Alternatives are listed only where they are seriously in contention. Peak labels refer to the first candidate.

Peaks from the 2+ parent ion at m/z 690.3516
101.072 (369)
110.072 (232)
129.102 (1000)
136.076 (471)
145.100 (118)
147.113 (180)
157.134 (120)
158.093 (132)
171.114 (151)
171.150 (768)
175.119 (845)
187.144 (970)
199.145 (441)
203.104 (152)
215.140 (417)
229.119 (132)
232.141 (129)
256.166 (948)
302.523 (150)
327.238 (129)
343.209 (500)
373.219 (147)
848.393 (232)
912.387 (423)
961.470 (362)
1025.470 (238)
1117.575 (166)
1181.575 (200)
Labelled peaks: y1 (175.119) | y3 (343.209) | y8 (912.387) | y9 (1025.470) | y11 (1181.575) | b2 (199.145) | b3 (256.166) | y1-NH3 (158.093) | y8-CH4SO (848.393) | y9-CH4SO (961.470) | a2 (171.150) | int LG (171.114) | immonium Y (136.076)
Candidate sequences:
1. VVGVLGSM[Oxidation]YDPAR (confident)
PTMs: oxidation on M8 | Chemical formula: C60H98N16O19S | Calculated monoisotopic mass: 1378.6915 Da | Intensity explained: 56% | Bond coverage: 6 of 12 | Stretches of unproven order: G6-D10, P11-A12

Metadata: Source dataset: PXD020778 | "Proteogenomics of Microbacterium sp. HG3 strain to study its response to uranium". The analysed material came from Microbacterium sp. Sample conditions: strain: HG3. Digestion was done with trypsin. Instrument for these spectra: Q Exactive HF.